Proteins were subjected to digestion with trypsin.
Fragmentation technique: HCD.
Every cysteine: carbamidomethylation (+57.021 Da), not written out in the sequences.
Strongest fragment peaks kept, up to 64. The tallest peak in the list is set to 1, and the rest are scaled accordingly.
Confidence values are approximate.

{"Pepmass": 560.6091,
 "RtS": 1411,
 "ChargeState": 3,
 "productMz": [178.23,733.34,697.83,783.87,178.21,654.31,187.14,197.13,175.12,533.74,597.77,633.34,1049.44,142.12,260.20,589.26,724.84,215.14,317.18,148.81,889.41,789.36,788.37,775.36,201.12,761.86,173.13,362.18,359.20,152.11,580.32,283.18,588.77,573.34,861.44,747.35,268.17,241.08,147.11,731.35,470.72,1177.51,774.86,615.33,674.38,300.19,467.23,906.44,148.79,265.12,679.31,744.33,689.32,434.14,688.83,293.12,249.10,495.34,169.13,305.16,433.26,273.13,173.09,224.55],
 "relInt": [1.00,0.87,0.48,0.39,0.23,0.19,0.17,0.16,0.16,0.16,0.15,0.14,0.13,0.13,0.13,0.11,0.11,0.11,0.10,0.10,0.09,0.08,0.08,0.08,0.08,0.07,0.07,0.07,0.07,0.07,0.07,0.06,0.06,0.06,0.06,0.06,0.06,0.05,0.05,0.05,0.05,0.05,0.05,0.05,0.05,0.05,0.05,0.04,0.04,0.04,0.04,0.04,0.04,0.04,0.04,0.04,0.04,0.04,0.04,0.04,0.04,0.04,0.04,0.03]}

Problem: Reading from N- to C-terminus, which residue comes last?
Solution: Arginine (R)

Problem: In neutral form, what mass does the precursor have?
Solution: Applying (m/z − 1.00728) × 3 yields 1678.805 Da.

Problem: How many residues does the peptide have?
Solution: The peptide has 15 residues.

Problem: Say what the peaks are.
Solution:
175.12: y1
633.34: y5
317.18: y5 2+
906.44: y8
533.74: y9 2+
597.77: y10 2+
654.31: y11 2+
697.83: y12 2+
733.34: y13 2+
783.87: y14 2+
215.14: b2
615.33: y5-H2O
788.37: y7-NH3
889.41: y8-NH3
1049.44: y9-NH3
1177.51: y10-NH3
588.77: y10-H2O 2+
589.26: y10-NH3 2+
689.32: y12-NH3 2+
724.84: y13-NH3 2+
774.86: y14-H2O 2+
775.36: y14-NH3 2+
197.13: b2-H2O
268.17: b3-H2O
187.14: a2
173.09: int TA
173.13: int SL-CO
201.12: int SL

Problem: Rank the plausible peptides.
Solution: LTASLQCTGDQSSRR
Estimated probability: 99%
Other candidates: -

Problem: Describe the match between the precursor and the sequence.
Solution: Calculated m/z 560.6092 implies an error of -0.1 ppm.

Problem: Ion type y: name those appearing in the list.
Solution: y1, y5, y8, y9, y10, y11, y12, y13 and y14.

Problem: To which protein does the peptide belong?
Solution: Probable U3 small nucleolar RNA-associated protein 11 (At3g60360, Q9M223), residues 116 to 130.